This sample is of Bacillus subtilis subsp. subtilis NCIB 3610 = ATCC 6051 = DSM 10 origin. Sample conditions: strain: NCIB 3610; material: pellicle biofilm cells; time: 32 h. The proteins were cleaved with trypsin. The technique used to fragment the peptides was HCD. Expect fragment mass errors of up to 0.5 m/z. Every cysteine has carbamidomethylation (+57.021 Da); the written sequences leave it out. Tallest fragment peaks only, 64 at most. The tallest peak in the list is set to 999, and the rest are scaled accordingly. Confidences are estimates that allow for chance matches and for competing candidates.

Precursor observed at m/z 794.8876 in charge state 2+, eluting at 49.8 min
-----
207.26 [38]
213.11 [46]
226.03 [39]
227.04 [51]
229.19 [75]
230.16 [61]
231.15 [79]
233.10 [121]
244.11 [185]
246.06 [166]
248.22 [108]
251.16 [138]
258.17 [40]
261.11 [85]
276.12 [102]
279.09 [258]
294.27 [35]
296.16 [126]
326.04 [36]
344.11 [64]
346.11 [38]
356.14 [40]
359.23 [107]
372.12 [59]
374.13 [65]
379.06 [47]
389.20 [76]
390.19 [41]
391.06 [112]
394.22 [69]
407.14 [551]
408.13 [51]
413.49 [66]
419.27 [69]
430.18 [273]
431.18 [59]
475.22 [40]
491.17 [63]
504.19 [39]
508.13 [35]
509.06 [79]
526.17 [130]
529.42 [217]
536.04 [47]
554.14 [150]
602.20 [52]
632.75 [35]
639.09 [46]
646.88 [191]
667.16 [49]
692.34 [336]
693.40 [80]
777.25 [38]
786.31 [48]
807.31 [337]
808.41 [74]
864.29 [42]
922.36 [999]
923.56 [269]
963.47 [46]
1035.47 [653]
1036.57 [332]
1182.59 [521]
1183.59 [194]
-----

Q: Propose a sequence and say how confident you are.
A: YDQFIDDYVALAR
Chance of being right: 99%
Runners-up: none found

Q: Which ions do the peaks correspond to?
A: y2 246.06, y3 359.23, y4 430.18, y5 529.42, y6 692.34, y7 807.31, y8 922.36, y9 1035.47, y10 1182.59, b2 279.09, b3 407.14, b4 554.14, b5 667.16, y11-H2O 2+ 646.88, b2-H2O 261.11, b3-H2O 389.20, a2 251.16, a3 379.06, a4 526.17, b3 M+1 408.13, y4 M+1 431.18, y6 M+1 693.40, y7 M+1 808.41, y9 M+1 1036.57, y10 M+1 1183.59